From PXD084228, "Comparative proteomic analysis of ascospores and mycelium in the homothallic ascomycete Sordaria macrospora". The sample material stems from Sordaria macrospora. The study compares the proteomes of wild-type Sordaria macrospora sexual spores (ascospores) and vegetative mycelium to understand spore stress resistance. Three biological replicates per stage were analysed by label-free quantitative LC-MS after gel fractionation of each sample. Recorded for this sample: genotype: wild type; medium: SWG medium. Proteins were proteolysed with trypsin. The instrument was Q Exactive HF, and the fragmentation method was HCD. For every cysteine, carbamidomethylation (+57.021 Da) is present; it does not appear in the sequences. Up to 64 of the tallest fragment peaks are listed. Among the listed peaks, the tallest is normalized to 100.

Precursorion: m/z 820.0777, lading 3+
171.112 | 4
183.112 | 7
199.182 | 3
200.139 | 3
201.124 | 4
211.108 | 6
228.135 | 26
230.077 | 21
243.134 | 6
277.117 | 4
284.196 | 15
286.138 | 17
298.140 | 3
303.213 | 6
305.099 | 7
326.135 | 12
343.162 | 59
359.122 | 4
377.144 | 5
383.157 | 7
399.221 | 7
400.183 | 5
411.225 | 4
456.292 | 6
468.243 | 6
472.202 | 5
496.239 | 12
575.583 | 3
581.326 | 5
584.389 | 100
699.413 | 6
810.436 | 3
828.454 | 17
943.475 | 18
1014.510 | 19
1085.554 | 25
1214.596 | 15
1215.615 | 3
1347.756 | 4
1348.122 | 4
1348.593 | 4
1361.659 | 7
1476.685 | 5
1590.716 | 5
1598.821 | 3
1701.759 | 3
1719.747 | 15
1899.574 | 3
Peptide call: LNDLGLIENDFEAADEDPALRK
Certainty: 99%
Not ruled out: none
Modifications: none; Elemental formula: C106H168N28O39; Bonds covered: 13 of 21; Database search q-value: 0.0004; Source protein: 26S proteasome regulatory subunit RPN1 (SMACR_04798, A0A8S9A7L0); Organism: Sordaria macrospora; Order not shown by the fragments: L1-N2, L4-E8, P18-L20, R21-K22
What each peak is:
| m/z | ion |
|---|---|
| 303.213 | y2 |
| 584.389 | y5 |
| 699.413 | y6 |
| 828.454 | y7 |
| 943.475 | y8 |
| 1014.510 | y9 |
| 1085.554 | y10 |
| 1214.596 | y11 |
| 1361.659 | y12 |
| 1476.685 | y13 |
| 1590.716 | y14 |
| 228.135 | b2 |
| 343.162 | b3 |
| 810.436 | y7-H2O |
| 1701.759 | y15-H2O |
| 211.108 | b2-NH3 |
| 326.135 | b3-NH3 |
| 496.239 | b5-NH3 |
| 200.139 | a2 |
| 171.112 | internal LG |
| 230.077 | internal ND |
| 243.134 | internal IE |
| 277.117 | internal FE |
| 284.196 | internal LGL |
| 286.138 | internal DLG |
| 377.144 | internal NDF |
| 399.221 | internal DLGL |
| 400.183 | internal NDLG |
| 472.202 | internal IEND |